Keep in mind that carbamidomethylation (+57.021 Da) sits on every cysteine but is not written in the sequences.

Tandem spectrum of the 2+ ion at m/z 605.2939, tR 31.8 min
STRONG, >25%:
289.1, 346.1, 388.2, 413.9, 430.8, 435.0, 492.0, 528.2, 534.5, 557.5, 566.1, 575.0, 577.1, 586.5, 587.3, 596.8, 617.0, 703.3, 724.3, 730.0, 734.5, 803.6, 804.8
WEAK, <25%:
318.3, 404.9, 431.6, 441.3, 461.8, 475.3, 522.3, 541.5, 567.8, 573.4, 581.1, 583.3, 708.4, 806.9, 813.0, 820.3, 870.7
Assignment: DGSFDIIGETR [0.98]
Formula: C51H80N14O20
Theoretical neutral mass: 1208.5673 Da
Bond coverage: 2 of 10
Residues the ladder does not order: D1-F4, I6-R11
Annotation: 522.3 [b5+]; 803.6 [y7+]

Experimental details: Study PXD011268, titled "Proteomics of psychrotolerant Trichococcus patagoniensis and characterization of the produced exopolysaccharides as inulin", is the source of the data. The sample under study is from Trichococcus patagoniensis. Digestion: trypsin. MS2 spectra: CID, acquired on LTQ Orbitrap. Fragment tolerance: 0.5 m/z.